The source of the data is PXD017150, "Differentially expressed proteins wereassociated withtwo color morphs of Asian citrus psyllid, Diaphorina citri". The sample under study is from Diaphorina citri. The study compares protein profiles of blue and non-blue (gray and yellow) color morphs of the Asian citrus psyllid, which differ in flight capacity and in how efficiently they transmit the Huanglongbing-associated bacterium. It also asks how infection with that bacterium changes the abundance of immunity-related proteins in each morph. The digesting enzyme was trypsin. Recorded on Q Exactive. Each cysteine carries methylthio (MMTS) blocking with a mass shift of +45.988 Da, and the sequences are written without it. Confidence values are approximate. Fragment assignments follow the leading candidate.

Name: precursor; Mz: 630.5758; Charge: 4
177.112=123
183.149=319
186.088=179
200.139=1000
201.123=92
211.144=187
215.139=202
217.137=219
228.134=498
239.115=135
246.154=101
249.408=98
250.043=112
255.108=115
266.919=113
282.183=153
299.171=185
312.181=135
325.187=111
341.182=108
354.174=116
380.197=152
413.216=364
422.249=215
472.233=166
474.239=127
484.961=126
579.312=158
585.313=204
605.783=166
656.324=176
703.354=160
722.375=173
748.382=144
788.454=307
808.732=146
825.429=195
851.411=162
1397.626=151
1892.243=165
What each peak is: 200.14: a2; 228.13: b2; 413.22: b4; 183.15: PI-CO internal; 585.31: y5; 825.43: b8; 211.14: PI internal; 299.17: b3; 186.09: AN internal; 722.38: y6; 472.23: y4; 605.78: y10 2+; 851.41: y7; 282.18: PIA internal; 474.24: y8-NH3 2+; 325.19: NPI internal
Best candidate: NIANPIAMLNASVDMLEHLGHMK
Confidence in the match: very likely
Lower-ranked matches: none
Formula: C108H179N31O32S3
Mass error: +9.8 ppm
Matched intensity: 54%
Backbone bonds with an ion: 9 of 22
Protein: Isocitrate dehydrogenase [NAD] subunit gamma, mitochondrial-like isoform X1 (LOC103516741, A0A1S4EKI7)
Protein positions: 310-332
Protein's organism: Diaphorina citri
Precursor neutral mass: 2518.274 Da
Order taken from the database: N1-I2, P5-M8, L9-V13, D14-L16, G20-K23